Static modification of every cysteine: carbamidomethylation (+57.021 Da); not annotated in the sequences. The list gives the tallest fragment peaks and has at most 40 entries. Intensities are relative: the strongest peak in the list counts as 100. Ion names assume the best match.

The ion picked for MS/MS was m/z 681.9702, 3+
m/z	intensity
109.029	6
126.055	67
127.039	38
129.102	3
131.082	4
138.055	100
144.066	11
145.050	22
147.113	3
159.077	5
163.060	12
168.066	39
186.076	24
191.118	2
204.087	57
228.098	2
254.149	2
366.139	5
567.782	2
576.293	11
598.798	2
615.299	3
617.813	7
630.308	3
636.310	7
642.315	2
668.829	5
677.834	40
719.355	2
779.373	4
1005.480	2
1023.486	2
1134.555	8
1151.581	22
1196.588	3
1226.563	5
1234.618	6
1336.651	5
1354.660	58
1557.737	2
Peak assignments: 129.102 -> y1-18, 131.082 -> a2, 138.055 -> oxonium HexNAc fragment, 144.066 -> oxonium HexNAc fragment, 147.113 -> y1, 159.077 -> b2, 168.066 -> oxonium HexNAc-2H2O, 186.076 -> oxonium HexNAc-H2O, 204.087 -> oxonium HexNAc, 228.098 -> b3-18, 366.139 -> oxonium HexHexNAc, 576.293 -> Y0^2, 636.310 -> b6, 677.834 -> Y1^2, 779.373 -> Y2^2, 1005.480 -> b10, 1151.581 -> Y0, 1354.660 -> Y1, 1557.737 -> Y2
Best hit: ASSSFRPN[+892.3172]GTK
Confidence: 90%
Competing matches: none close
Bonds covered: 3 of 10 | Protein: Napsin-A (Napsa, O09043) | Location: 121-131 | Taxon: Mus musculus | Observed mass: 2042.889 Da

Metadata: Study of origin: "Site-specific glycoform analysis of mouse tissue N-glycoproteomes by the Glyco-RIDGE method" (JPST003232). Sample from Mus musculus. Sample details: material: spleen. Proteins were digested with trypsin. Instrument for these spectra: LTQ Orbitrap Velos.